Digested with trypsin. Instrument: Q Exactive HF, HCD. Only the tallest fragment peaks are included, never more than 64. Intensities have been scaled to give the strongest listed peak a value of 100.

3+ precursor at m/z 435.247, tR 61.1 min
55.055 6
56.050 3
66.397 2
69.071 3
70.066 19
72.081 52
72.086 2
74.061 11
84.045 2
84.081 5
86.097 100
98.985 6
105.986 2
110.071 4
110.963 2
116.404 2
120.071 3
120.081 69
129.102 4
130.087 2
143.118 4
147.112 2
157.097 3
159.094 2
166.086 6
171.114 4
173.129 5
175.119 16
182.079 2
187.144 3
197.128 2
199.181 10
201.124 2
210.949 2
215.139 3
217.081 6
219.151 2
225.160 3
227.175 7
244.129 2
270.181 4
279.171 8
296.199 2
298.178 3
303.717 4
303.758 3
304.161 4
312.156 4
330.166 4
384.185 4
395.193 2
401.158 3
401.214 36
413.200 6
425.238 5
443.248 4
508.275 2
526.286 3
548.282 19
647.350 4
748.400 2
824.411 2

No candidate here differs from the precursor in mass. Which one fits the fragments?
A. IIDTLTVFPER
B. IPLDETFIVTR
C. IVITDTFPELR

A

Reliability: secure, 99%
Peak identities: imm L/I at 86.097; imm F at 120.081; imm V at 72.081; y(3) at 401.214; y(4) at 548.282; imm P at 70.066; y(1) at 175.119; imm T at 74.061; a(2) at 199.181; b(2) at 227.175; internal-DT at 217.081; internal-TV-CO at 173.129; b(4)-H2O at 425.238; internal-IDT at 330.166; internal-IDT-H2O at 312.156; y(5) at 647.350; y(2) at 304.161; y(3)-NH3 at 384.185; b(4) at 443.248; internal-TL at 215.139; internal-TL-CO at 187.144; imm E-H2O at 84.045; internal-TL-H2O at 197.128; internal-TV at 201.124; y(6) at 748.400